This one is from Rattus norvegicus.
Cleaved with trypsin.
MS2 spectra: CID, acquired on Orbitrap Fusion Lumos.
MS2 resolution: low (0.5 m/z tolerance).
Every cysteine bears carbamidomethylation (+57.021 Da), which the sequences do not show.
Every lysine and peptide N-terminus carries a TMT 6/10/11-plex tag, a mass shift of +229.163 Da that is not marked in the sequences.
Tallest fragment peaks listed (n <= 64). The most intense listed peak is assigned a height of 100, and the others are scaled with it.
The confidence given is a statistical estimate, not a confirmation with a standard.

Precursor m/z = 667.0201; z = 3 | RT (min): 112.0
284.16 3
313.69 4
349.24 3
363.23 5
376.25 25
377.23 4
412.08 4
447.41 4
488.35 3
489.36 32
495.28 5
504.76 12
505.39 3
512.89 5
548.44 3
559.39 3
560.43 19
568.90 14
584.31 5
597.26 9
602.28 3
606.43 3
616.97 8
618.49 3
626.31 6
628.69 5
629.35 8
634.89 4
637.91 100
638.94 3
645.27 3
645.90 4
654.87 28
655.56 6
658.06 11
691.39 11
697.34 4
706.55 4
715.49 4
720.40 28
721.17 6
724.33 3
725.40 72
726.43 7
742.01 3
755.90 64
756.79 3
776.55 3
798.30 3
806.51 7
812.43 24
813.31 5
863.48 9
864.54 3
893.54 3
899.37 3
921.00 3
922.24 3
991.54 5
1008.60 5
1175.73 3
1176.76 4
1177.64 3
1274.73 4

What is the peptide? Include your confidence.
AGHMVPADQGDMALK
Reliability: 0.99

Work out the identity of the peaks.
313.69 [b4++], 363.23 [b5++], 376.25 [y1], 377.23 [y1 13C], 447.41 [b7++], 489.36 [y2], 495.28 [b3], 504.76 [b8++], 560.43 [y3], 568.90 [b9++], 597.26 [b10++], 626.31 [b4], 637.91 [y10++], 654.87 [b11++], 691.39 [y4], 720.40 [b12++], 725.40 [b5], 726.43 [b5 13C], 755.90 [b13++], 806.51 [y5], 812.43 [b14++ or y13-H2O++], 863.48 [y6], 864.54 [y6 13C], 893.54 [b7], 991.54 [y7], 1008.60 [b8], 1274.73 [y10]

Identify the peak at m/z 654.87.
m/z 654.87, ion b11++, the first 11 residues (AGHMVPADQGD), charge 2+.

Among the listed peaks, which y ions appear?
y1, y2, y3, y4, y5, y6, y7 and y10.

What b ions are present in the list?
b3, b4, b5, b7, b8, b9, b10, b11, b12 and b13.

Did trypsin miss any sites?
No.